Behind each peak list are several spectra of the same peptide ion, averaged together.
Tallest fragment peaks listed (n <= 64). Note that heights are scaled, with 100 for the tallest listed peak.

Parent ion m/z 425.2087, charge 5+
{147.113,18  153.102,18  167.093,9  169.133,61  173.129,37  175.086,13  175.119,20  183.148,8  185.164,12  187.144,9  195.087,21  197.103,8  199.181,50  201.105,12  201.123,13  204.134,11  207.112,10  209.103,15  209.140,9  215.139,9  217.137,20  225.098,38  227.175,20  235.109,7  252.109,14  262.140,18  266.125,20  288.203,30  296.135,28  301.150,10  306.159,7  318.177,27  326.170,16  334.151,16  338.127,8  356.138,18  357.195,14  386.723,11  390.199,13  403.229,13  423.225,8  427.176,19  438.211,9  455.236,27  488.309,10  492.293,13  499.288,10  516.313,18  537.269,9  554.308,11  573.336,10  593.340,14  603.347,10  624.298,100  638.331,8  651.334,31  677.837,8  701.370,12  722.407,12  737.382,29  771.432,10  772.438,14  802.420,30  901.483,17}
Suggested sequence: LMSHAPMGMAGHVTFVHNGK 0.99
Elemental formula: C92H144N28O24S3; Share of listed intensity explained: 17%; Species: Escherichia coli; Order not fixed by the main ion series: L1-M7, G8-H12
Assignments:
{147.113,18[y1]  153.102,18[?]  167.093,9[?]  169.133,61[?]  173.129,37[?]  175.086,13[?]  175.119,20[?]  183.148,8[?]  185.164,12[?]  187.144,9[?]  195.087,21[?]  197.103,8[?]  199.181,50[?]  201.105,12[?]  201.123,13[?]  204.134,11[y2]  207.112,10[?]  209.103,15[?]  209.140,9[?]  215.139,9[?]  217.137,20[a2]  225.098,38[?]  227.175,20[?]  235.109,7[?]  252.109,14[?]  262.140,18[?]  266.125,20[?]  288.203,30[?]  296.135,28[?]  301.150,10[y3-NH3]  306.159,7[?]  318.177,27[y3]  326.170,16[?]  334.151,16[?]  338.127,8[?]  356.138,18[?]  357.195,14[?]  386.723,11[?]  390.199,13[?]  403.229,13[?]  423.225,8[?]  427.176,19[?]  438.211,9[y4-NH3]  455.236,27[y4]  488.309,10[?]  492.293,13[?]  499.288,10[?]  516.313,18[?]  537.269,9[?]  554.308,11[y5]  573.336,10[?]  593.340,14[?]  603.347,10[?]  624.298,100[?]  638.331,8[?]  651.334,31[?]  677.837,8[y13^2]  701.370,12[y6]  722.407,12[?]  737.382,29[?]  771.432,10[?]  772.438,14[?]  802.420,30[y7]  901.483,17[y8]}

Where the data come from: The biological source of the sample is Escherichia coli. The data were collected using HCD fragmentation.